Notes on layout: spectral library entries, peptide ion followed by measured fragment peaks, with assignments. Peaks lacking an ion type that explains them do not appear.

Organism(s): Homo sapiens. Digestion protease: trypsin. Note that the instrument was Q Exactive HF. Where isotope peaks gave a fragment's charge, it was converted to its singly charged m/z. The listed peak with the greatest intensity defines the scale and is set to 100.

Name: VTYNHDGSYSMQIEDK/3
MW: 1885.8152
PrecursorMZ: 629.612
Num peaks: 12
147.113 63 y1
173.128 79 a2
201.124 56 b2
262.138 100 y2
373.172 59 y3-H2O
391.176 62 y3
504.265 51 y4
615.295 64 b5
632.325 35 y5
763.367 30 y6
850.390 67 y7
1157.513 26 y10
Conf.: near certain, 99%

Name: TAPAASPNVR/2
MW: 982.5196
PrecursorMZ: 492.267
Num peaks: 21
145.097 21 a2
158.093 3 y1-NH3
159.077 2 internal AS
169.097 41 internal AP
173.092 10 b2
175.119 16 y1
212.104 2 internal PN
240.135 15 internal APA
311.171 3 internal PNV
327.166 6 internal PAAS
371.203 2 y3-NH3
397.219 4 y8-H2O++
468.255 8 y4-NH3
485.284 30 y4
555.293 3 y5-NH3
572.316 35 y5
625.342 3 y6-H2O
643.353 100 y6
696.376 3 y7-H2O
714.391 96 y7
811.443 77 y8
Conf.: near certain, 99%

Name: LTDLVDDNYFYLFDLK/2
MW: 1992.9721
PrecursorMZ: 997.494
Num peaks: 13
147.112 12 y1
187.142 14 a2
197.128 22 b2-H2O
201.123 25 internal DL-CO
215.139 12 b2
229.117 18 internal DL
260.196 20 y2
312.154 31 b3-H2O
330.165 100 b3
375.219 10 y3
443.248 13 b4
522.291 26 y4
635.372 18 y5
Conf.: near certain, 99%

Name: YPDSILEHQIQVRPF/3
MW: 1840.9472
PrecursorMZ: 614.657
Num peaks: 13
233.128 28 a2
263.138 24 y2
300.119 34 internal PDS
518.306 25 y4
646.368 52 y5
655.322 19 internal PDSILE
733.898 28 y12++
759.453 100 y6
839.947 20 y14++
887.511 76 y7
1024.569 55 y8
1153.601 22 y9
1581.827 73 y13
Conf.: near certain, 99%